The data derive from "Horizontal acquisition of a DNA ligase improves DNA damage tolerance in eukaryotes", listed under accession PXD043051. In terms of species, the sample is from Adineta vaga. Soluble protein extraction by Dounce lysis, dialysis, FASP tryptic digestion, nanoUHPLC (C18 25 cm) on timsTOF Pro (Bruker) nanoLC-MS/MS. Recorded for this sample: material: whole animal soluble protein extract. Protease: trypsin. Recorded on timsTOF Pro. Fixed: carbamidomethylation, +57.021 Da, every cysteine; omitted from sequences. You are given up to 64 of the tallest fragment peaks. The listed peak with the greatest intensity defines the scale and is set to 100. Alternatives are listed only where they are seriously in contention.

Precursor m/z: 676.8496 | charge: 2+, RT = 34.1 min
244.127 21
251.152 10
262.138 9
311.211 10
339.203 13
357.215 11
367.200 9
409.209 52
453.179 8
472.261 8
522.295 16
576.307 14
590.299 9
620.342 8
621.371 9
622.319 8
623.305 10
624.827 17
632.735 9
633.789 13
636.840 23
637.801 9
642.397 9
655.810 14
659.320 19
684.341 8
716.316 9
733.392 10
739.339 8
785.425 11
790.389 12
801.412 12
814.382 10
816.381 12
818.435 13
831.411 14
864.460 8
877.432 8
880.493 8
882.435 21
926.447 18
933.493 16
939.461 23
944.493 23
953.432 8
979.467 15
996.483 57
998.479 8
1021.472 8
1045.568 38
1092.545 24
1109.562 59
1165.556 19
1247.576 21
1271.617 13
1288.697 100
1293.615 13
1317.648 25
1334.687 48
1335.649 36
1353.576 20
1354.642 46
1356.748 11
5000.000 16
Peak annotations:
| m/z | ion |
|---|---|
| 262.138 | y2 |
| 409.209 | y3 |
| 522.295 | y4 |
| 621.371 | y5 |
| 882.435 | y7 |
| 996.483 | y8 |
| 1109.562 | y9 |
| 244.127 | b2 |
| 357.215 | b3 |
| 831.411 | b7 |
| 944.493 | b8 |
| 979.467 | y8-17 |
| 1045.568 | y9-64 |
| 1092.545 | y9-17 |
| 339.203 | b3-18 |
| 814.382 | b7-17 |
| 880.493 | b8-64 |
Rank 1: DKLNNM(+15.99)VLFDK
Match probability: 0.99
Alternatives: -
PTMs: oxidation on M6
Elemental formula: C59H97N15O19S
Calculated mass: 1351.6806 Da
Bond coverage: 7 of 10
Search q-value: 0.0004
Order not fixed by the main ion series: D1-K2, N5-M6, D10-K11